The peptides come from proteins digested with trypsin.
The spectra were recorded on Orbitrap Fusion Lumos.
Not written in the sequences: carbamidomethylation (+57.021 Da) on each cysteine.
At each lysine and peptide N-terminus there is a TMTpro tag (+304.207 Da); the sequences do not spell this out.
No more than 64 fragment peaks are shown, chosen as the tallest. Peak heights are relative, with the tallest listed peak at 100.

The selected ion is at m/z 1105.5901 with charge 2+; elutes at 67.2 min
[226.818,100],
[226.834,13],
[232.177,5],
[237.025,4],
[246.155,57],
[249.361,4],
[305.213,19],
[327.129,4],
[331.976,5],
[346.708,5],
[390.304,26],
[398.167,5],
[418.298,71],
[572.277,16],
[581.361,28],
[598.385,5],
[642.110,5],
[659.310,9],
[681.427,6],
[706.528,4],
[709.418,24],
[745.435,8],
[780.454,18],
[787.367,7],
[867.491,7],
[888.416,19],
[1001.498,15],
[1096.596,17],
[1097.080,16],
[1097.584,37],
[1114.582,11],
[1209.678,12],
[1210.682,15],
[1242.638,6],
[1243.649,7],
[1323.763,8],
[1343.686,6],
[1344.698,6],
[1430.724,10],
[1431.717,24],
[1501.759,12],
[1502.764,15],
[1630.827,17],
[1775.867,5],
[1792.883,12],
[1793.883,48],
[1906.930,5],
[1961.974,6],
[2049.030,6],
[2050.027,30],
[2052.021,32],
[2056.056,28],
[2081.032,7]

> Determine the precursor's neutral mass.
The calculation (m/z − 1.00728) × 2 returns 2209.166 Da.

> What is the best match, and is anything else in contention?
{"IYQASTQILTQSPNDAR": "almost certain, 99%"}

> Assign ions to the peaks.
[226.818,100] n/a,
[226.834,13] n/a,
[232.177,5] n/a,
[237.025,4] n/a,
[246.155,57] y2,
[249.361,4] n/a,
[305.213,19] whole tag,
[327.129,4] internal-PND,
[331.976,5] n/a,
[346.708,5] n/a,
[390.304,26] a1,
[398.167,5] internal-PNDA,
[418.298,71] b1,
[572.277,16] y5,
[581.361,28] b2,
[598.385,5] n/a,
[642.110,5] n/a,
[659.310,9] y6,
[681.427,6] a3,
[706.528,4] n/a,
[709.418,24] b3,
[745.435,8] n/a,
[780.454,18] b4,
[787.367,7] y7,
[867.491,7] b5,
[888.416,19] y8,
[1001.498,15] y9,
[1096.596,17] b7,
[1097.080,16] precursor-NH3^2,
[1097.584,37] precursor-NH3^2 M+1,
[1114.582,11] y10,
[1209.678,12] b8,
[1210.682,15] b8 M+1,
[1242.638,6] y11,
[1243.649,7] y11 M+1,
[1323.763,8] n/a,
[1343.686,6] y12,
[1344.698,6] y12 M+1,
[1430.724,10] y13,
[1431.717,24] n/a,
[1501.759,12] y14,
[1502.764,15] y14 M+1,
[1630.827,17] n/a,
[1775.867,5] y16-NH3,
[1792.883,12] y16,
[1793.883,48] n/a,
[1906.930,5] n/a,
[1961.974,6] n/a,
[2049.030,6] n/a,
[2050.027,30] n/a,
[2052.021,32] n/a,
[2056.056,28] n/a,
[2081.032,7] n/a

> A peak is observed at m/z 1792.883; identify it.
m/z: 1792.883 | Ion: y16 | Description: the last 16 residues (YQASTQILTQSPNDAR), charge 1+